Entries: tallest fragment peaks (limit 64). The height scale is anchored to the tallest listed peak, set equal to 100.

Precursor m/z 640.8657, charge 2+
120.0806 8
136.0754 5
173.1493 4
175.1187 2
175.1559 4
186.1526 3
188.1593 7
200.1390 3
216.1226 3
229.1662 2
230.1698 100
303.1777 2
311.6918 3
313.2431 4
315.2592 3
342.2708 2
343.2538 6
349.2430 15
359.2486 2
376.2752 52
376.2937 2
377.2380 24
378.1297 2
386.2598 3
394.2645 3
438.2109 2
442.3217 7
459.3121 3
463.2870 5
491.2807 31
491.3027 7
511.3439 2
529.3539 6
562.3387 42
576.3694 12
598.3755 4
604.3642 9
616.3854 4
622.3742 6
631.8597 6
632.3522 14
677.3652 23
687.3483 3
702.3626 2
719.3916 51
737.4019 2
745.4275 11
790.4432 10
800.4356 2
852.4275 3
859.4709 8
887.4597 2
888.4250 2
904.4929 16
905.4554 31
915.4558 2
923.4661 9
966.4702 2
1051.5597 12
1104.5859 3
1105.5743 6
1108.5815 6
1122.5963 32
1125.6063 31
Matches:
#1 [TMT6plex]-FNIDADK[TMT6plex]: 99%
Modified residues: a TMT 6/10/11-plex tag on the N-terminus and a TMT 6/10/11-plex tag on K7
Elemental formula: C52[13C]8H95N11[15N]2O17
Share of listed intensity explained: 65%
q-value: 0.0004
Stretches of unproven order: none
Marked peaks: whole tag at 230.1698; y1 at 376.2752; b4 at 719.3916; y3 at 562.3387; b6 at 905.4554; b2 at 491.2807; b1 at 377.2380; y4 at 677.3652; y6 at 904.4929; a1 at 349.2430; p-NH3(2+) at 632.3522; a3 at 576.3694; b3 at 604.3642; Imm-F at 120.0806; y2 at 491.3027; p-H2O(2+) at 631.8597; a2 at 463.2870; b6-NH3 at 888.4250; y1-NH3 at 359.2486; b4-NH3 at 702.3626

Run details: Digestion: trypsin. Instrument used: Orbitrap Fusion Lumos.